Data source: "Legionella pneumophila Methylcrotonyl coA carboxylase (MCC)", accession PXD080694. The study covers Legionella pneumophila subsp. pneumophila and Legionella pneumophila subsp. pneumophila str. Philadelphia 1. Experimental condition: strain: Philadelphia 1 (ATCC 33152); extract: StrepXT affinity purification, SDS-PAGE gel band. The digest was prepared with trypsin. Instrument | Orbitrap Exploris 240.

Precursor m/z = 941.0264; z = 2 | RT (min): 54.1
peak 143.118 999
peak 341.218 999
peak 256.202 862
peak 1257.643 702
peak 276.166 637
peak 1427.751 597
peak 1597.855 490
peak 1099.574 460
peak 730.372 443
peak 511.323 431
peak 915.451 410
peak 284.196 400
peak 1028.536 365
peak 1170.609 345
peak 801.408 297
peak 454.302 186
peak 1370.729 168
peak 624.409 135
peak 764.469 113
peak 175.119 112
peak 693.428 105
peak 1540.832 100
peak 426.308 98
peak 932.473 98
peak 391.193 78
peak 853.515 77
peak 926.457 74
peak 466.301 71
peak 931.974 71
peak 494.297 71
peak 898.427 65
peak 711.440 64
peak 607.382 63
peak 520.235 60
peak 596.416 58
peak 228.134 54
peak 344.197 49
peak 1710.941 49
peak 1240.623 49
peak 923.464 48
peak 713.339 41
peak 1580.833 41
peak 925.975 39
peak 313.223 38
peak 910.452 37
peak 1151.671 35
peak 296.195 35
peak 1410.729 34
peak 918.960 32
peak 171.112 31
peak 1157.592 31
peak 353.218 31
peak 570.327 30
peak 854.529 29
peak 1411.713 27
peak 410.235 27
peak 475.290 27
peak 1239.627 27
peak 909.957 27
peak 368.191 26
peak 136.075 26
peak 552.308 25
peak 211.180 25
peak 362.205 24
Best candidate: [Carbamidomethyl]-ILGLGLSAALNAPIEDTR, leaning
Precursor neutral mass: 1880.038 Da
Annotated peaks:
a1: 143.118
b1: 171.112
y1: 175.119
int LN: 228.134
a2: 256.202
y2: 276.166
b2: 284.196
a3: 313.223
b3: 341.218
y3: 391.193
a4: 426.308
b4: 454.302
b5: 511.323
y4: 520.235
a6: 596.416
b6: 624.409
b7-18: 693.428
b7: 711.440
y6-17: 713.339
y6: 730.372
b8-18: 764.469
y7: 801.408
b9: 853.515
y8-17: 898.427
y8: 915.451
y9: 1028.536
y10: 1099.574
b12: 1151.671
y11: 1170.609
y12-18: 1239.627
y12-17: 1240.623
y12: 1257.643
y13: 1370.729
y14-17: 1410.729
y14: 1427.751
y15: 1540.832
y16-17: 1580.833
y16: 1597.855
y17: 1710.941